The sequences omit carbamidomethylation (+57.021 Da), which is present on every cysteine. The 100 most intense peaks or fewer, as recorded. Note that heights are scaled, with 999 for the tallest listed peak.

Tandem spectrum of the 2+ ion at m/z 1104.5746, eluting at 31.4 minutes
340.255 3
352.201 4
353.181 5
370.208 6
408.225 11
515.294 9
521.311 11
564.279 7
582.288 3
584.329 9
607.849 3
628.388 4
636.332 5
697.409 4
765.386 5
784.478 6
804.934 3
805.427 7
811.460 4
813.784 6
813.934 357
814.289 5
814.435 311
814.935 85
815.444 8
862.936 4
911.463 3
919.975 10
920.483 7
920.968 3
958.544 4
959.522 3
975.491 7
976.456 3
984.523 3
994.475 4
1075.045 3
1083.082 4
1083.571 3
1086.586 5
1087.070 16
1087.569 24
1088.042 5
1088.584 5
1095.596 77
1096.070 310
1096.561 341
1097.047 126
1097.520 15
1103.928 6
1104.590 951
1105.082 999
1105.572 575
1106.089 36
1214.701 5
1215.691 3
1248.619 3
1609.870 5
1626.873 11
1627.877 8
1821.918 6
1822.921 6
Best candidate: QLQPDPWETLSERLPVGSR
Reliability: high
Mods: none
Monoisotopic mass: 2207.1335 Da
Error: +0.5 ppm
Measured neutral mass: 2207.135 Da
Order not shown by the fragments: Q1-Q3, P4-D5, P6-E8, T9-E12, P15-R19
Ion assignments:
ion	m/z
y5+	515.294
y6+ +L	628.388
y7+ +R	784.478
y11+	1214.701
y11++	607.849
y14+ +PWE	1626.873
y14++	813.934
y16++ +PD	919.975
b3+ +QLQ	370.208
b5+ +PD	582.288
b8+ +PWE	994.475
y14-H2O++	804.934
y14-NH3++	805.427
y15-NH3++	862.936
y16-NH3+	1821.918
y16-NH3++	911.463
y17-NH3++	975.491
b3-H2O+	352.201
b3-NH3+	353.181
b5-H2O+	564.279
b8-H2O+	976.456
p-NH3++	1096.070
y14++ isotope	814.435
y14++ 2nd isotope	814.935
y14++ 3rd isotope	815.444
y16++ isotope	920.483
y14+ isotope	1627.877
y16-NH3+ isotope	1822.921

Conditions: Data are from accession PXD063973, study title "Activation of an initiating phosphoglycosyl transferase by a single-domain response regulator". The sample was obtained from Myxococcus xanthus DK 1622. Conditions of this sample: strain: DK1622 background; material: cells. Digestion protease: trypsin. MS2 spectra: HCD, acquired on Orbitrap Exploris 480.